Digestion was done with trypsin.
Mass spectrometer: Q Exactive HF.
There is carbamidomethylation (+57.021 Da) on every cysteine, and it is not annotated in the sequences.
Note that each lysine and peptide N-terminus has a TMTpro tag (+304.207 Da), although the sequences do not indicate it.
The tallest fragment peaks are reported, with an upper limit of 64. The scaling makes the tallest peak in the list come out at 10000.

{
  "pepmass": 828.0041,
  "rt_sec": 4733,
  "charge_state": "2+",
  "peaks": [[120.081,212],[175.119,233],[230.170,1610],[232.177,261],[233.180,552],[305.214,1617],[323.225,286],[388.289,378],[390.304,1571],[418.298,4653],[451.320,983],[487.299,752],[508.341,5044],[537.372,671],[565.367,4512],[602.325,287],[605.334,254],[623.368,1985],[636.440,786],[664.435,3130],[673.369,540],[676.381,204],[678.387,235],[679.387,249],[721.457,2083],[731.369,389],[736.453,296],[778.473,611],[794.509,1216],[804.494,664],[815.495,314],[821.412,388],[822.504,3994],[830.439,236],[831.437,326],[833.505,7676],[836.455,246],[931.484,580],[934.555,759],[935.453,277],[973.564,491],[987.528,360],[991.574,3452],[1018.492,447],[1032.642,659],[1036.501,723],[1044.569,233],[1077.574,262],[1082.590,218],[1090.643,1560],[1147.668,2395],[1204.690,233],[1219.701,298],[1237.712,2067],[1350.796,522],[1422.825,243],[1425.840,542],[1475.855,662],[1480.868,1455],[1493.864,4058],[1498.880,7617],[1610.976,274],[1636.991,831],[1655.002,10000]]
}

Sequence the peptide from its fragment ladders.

In neutral form, the 2+ precursor at m/z 828.0041 has a mass of 1653.994 Da.

y series, C-terminal residue first, counted from water plus a proton (19.018):
y1 451.320: +432.302 = K(+304.21)
y2 508.341: +57.021 = G
y3 623.368: +115.027 = D
y4 736.453: +113.085 = L/I
y5 833.505: +97.052 = P
y6 934.555: +101.050 = T
y7 991.574: +57.019 = G
y8 1090.643: +99.069 = V
y9 1237.712: +147.069 = F
The gap from the last y ion to the whole peptide (MH+) is 417.29, which corresponds to L/I with the terminal +304.21

Reading the b ions from the N-terminus, with a proton (1.007) as the start:
b1 418.298: +417.291 = L/I with the terminal +304.21
b2 565.367: +147.069 = F
b3 664.435: +99.068 = V
b4 721.457: +57.022 = G
b5 822.504: +101.047 = T
b7 1032.642: +210.138 = a gap that may be L/I + P (this step gives no order)
b8 1147.668: +115.026 = D
b9 1204.690: +57.022 = G
Gap from the last b ion to MH+ - H2O: 432.30 = K(+304.21)

Answer: the peptide is LFVGTPIDGK, with calculated mass 1653.995 Da. The ladders do not distinguish L from I.

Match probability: 99%
Assignments:
| m/z | ion |
|---|---|
| 120.081 | F immonium |
| 305.214 | whole tag |
| 390.304 | a1 |
| 418.298 | b1 |
| 451.320 | y1 |
| 508.341 | y2 |
| 537.372 | a2 |
| 565.367 | b2 |
| 623.368 | y3 |
| 636.440 | a3 |
| 664.435 | b3 |
| 721.457 | b4 |
| 736.453 | y4 |
| 794.509 | a5 |
| 804.494 | b5-18 |
| 815.495 | y5-18 |
| 822.504 | b5 |
| 833.505 | y5 |
| 934.555 | y6 |
| 973.564 | y7-18 |
| 991.574 | y7 |
| 1032.642 | b7 |
| 1090.643 | y8 |
| 1147.668 | b8 |
| 1204.690 | b9 |
| 1219.701 | y9-18 |
| 1237.712 | y9 |
| 1655.002 | precursor |
Probable co-eluting peptide: WNTDNTLGTEITVEDQLAR, charge 3, m/z 827.42; its peaks: y1 175.119, y4 487.299, y5 602.325, b2 605.334, y6 731.369, b4 821.412, y7 830.439, y8 931.484, b5 935.453, b6 1036.501, y9 1044.569